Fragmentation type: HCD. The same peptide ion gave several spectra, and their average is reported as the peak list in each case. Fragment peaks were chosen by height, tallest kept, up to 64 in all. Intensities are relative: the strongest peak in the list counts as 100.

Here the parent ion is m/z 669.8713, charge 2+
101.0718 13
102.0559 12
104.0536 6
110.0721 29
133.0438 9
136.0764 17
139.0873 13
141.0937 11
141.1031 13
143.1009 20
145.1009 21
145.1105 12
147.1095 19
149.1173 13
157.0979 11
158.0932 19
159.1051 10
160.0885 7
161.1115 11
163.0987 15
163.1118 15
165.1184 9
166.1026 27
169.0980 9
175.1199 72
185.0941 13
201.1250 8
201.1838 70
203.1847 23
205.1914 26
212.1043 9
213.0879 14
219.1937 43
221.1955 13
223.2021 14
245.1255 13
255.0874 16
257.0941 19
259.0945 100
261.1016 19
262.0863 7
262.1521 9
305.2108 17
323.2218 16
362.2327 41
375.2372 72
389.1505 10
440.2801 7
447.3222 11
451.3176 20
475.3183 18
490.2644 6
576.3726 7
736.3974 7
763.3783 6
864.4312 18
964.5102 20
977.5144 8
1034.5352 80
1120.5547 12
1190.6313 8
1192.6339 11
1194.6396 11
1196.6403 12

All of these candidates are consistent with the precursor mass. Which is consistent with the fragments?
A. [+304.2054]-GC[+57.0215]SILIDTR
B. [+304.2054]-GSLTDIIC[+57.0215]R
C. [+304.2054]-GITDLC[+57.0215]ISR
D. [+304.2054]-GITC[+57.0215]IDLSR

Best fit: D
Totals of matched b and y ions: 3 for A, 3 for B, 10 for C and 12 for D.

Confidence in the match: 0.99
Assigned peaks: 133.0438 immonium C(cam); 158.0932 y(1)-NH3+; 175.1199 y(1)+; 245.1255 y(2)-NH3+; 262.1521 y(2)+; 305.2108 cleaved tag; 362.2327 b(1)+; 375.2372 y(3)+; 389.1505 int. C[+57.0215]ID; 447.3222 a(2)+; 475.3183 b(2)+; 490.2644 y(4)+; 576.3726 b(3)+; 736.3974 b(4)+; 763.3783 y(6)+; 864.4312 y(7)+; 964.5102 b(6)+; 977.5144 y(8)+